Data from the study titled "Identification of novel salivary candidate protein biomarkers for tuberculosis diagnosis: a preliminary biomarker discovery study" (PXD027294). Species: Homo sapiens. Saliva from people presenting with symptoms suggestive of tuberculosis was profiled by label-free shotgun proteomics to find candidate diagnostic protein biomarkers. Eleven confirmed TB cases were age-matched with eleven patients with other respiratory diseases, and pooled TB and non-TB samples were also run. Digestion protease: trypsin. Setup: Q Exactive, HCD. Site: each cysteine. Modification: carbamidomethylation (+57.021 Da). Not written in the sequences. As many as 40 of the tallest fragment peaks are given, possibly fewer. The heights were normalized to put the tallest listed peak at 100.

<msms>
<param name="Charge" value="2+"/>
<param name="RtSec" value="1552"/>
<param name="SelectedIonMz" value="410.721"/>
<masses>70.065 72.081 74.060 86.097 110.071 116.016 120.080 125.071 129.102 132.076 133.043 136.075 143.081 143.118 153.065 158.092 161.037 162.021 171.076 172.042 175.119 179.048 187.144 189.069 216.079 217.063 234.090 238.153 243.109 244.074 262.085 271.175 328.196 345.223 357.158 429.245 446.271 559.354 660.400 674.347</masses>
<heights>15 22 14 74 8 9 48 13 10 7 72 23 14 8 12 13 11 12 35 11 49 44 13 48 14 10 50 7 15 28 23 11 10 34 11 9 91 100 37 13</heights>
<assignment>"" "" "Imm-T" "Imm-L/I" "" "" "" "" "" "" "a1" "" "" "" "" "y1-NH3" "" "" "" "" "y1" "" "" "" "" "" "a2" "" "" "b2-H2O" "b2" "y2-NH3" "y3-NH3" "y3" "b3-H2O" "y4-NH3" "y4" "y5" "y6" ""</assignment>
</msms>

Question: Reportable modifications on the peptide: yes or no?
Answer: No modifications to list.

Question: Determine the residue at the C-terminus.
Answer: Arginine, i.e. R.

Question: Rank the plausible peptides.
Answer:
* CTLTGLR (prob. 0.99)

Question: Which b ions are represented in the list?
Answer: b2.

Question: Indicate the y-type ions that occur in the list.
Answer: y1, y3, y4, y5 and y6.